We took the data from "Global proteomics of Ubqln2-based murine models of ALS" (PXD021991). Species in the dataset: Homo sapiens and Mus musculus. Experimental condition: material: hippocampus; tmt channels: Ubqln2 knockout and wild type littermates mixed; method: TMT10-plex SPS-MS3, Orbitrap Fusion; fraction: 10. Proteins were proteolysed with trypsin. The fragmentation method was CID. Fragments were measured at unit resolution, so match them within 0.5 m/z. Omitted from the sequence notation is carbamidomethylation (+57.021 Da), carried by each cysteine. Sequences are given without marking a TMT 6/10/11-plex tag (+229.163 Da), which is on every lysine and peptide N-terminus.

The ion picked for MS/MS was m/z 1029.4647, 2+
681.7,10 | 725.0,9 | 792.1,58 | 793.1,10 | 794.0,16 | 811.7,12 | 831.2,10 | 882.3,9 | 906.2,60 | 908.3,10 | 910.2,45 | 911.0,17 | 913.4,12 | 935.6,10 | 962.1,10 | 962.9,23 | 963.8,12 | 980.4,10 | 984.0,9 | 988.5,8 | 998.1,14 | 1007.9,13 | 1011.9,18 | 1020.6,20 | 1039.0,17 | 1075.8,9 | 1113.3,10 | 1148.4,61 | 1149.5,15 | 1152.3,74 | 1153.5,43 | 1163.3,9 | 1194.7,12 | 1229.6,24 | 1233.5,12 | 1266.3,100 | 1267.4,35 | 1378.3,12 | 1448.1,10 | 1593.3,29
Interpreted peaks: 792.1 y7, 906.2 y8, 1148.4 y10, 1378.3 y12, 910.2 b6, 1152.3 b8, 1266.3 b9, 882.3 a6, 1020.6 prec-H2O^2, 911.0 b6 iso1, 1149.5 y10 iso1, 1153.5 b8 iso1, 1267.4 b9 iso1
Sequence: YDATMVEINPMVEDSD
Match confidence: 0.70
Alternatives: something else (prob. 0.30)
Observed mass: 2056.915 Da